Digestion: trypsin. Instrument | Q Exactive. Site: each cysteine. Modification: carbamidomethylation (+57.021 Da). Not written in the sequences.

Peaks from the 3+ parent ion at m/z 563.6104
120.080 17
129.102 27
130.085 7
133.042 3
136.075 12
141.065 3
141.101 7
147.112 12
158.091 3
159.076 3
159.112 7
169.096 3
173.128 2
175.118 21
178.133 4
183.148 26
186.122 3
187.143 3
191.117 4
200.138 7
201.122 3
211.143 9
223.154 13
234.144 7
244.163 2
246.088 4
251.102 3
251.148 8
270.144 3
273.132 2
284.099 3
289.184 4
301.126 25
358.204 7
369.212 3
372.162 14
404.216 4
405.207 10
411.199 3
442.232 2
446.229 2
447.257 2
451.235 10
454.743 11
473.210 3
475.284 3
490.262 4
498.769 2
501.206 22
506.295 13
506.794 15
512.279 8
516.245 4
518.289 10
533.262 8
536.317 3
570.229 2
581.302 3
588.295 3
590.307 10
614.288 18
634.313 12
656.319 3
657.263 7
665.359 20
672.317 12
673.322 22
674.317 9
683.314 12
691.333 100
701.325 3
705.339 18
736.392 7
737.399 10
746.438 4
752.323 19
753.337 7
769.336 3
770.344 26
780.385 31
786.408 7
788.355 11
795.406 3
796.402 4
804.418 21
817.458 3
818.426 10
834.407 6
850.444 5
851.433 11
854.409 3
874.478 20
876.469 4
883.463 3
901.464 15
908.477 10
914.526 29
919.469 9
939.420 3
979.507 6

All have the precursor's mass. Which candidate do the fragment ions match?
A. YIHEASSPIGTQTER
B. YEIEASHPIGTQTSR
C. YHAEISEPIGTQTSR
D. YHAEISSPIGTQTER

YHAEISSPIGTQTER, listed as D.

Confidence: 99%
Annotation:
Y immonium: 136.075
GT-H2O internal: 141.065
y1-NH3: 158.091
GT internal: 159.076
IS-CO internal: 173.128
y1: 175.118
PI-CO internal: 183.148
IS internal: 201.122
PI internal: 211.143
b4++: 251.102
a2: 273.132
b2: 301.126
PIGT internal: 369.212
b3: 372.162
y3: 405.207
y8-H2O++: 442.232
y8++: 451.235
a4: 473.210
b4: 501.206
y4-NH3: 516.245
y4: 533.262
b5: 614.288
y5: 634.313
y6-H2O: 673.322
y6-NH3: 674.317
b6-H2O: 683.314
y6: 691.333
b6: 701.325
b7-H2O: 770.344
y7-H2O: 786.408
b7: 788.355
y7: 804.418
y8-H2O: 883.463
y8: 901.464